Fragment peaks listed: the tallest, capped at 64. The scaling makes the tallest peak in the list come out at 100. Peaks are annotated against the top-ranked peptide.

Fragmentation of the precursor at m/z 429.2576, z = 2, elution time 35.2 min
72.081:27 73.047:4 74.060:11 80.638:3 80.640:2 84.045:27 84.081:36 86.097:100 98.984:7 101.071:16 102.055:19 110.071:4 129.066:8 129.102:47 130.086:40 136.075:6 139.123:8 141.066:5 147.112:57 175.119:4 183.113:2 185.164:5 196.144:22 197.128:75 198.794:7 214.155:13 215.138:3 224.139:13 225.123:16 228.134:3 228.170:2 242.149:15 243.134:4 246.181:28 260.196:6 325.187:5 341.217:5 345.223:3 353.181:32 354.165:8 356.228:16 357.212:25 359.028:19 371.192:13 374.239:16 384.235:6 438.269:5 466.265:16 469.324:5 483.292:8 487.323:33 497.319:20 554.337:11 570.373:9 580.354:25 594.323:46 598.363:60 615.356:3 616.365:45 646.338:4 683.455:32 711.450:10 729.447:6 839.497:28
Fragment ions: y1 at 147.112, y2 at 246.181, y3 at 374.239, y4 at 487.323, y5 at 616.365, y6 at 729.447, b2 at 242.149, b3 at 371.192, y1-H2O at 129.102, y1-NH3 at 130.086, y2-H2O at 228.170, y3-H2O at 356.228, y3-NH3 at 357.212, b2-H2O at 224.139, b2-NH3 at 225.123, b3-H2O at 353.181, b3-NH3 at 354.165, b4-H2O at 466.265, b5-H2O at 594.323, a1 at 101.071, a2 at 214.155, int. LE-CO at 215.138, int. QV at 228.134, int. LE at 243.134, int. IQV at 341.217, V immonium at 72.081, E-H2O immonium at 84.045, K-NH3 immonium at 84.081, L/I immonium at 86.097, E immonium at 102.055
ID: QLEIQVK
Assignment confidence: 0.99
Mods: none; Theoretical neutral mass: 856.5018 Da; Mass error: -1.4 ppm; Intensity explained: 63%; Cleavages seen: 6 of 6; Measured neutral mass: 856.501 Da; Order not fixed by the main ion series: none

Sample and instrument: Derived from Schistosoma mansoni. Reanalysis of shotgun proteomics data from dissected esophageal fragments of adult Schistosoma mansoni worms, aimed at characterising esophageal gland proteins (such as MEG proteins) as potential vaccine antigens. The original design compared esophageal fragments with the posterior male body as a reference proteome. The sample: material: esophageal fragment of adult worm; time: adult, 45 days after mouse infection. Digested with trypsin. The instrument was Q Exactive HF.